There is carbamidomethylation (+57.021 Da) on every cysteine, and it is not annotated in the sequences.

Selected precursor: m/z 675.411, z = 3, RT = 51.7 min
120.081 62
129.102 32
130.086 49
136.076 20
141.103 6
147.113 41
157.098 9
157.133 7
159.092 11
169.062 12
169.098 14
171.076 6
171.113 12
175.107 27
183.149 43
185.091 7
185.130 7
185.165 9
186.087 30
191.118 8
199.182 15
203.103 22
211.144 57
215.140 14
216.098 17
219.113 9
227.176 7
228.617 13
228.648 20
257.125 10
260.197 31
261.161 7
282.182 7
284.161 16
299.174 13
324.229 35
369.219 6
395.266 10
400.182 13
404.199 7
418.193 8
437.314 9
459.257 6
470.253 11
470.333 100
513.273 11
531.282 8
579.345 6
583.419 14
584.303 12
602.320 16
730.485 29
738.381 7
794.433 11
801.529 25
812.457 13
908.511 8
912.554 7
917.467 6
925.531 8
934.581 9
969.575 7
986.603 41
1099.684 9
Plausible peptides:
#1 TTNTIAPLLLGQAFLPLLK	99%
Share of listed intensity explained: 84% | Bond coverage: 13 of 18 | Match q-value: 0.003 | Measured neutral mass: 2023.211 Da | Peptide ends: one end was not made by the enzyme | Residues the ladder does not order: N3-T4, P7-L8, G11-Q12, P16-L17
Fragment assignments:
- 120.08: imm(F)
- 129.10: y(1)-H2O
- 130.09: y(1)-NH3
- 141.10: internal AP-CO
- 147.11: y(1)
- 157.13: internal IA-CO
- 169.10: internal AP
- 171.11: internal LG
- 175.11: a(2)
- 183.15: internal PL-CO
- 185.09: b(2)-H2O
- 185.13: internal IA
- 186.09: internal GQ
- 191.12: internal AF-CO
- 199.18: internal LL-CO
- 203.10: b(2)
- 211.14: internal PL
- 215.14: internal TI
- 216.10: internal TN
- 219.11: internal AF
- 227.18: internal LL
- 257.13: internal GQA
- 260.20: y(2)
- 261.16: internal FL
- 282.18: internal IAP
- 299.17: internal LGQ
- 324.23: internal PLL
- 395.27: internal IAPL
- 400.18: b(4)-H2O
- 418.19: b(4)
- 437.31: internal PLLL
- 470.33: y(4)
- 513.27: b(5)-H2O
- 531.28: b(5)
- 583.42: y(5)
- 584.30: b(6)-H2O
- 602.32: b(6)
- 730.49: y(6)
- 794.43: b(8)-H2O
- 801.53: y(7)
- 812.46: b(8)
- 908.51: b(9)-NH3
- 912.55: y(8)-NH3
- 925.53: b(9)
- 969.58: y(9)-NH3
- 986.60: y(9)
- 1099.68: y(10)

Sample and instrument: The peptides result from digestion with trypsin. Instrument used: Q Exactive HF. Fragmentation used: HCD.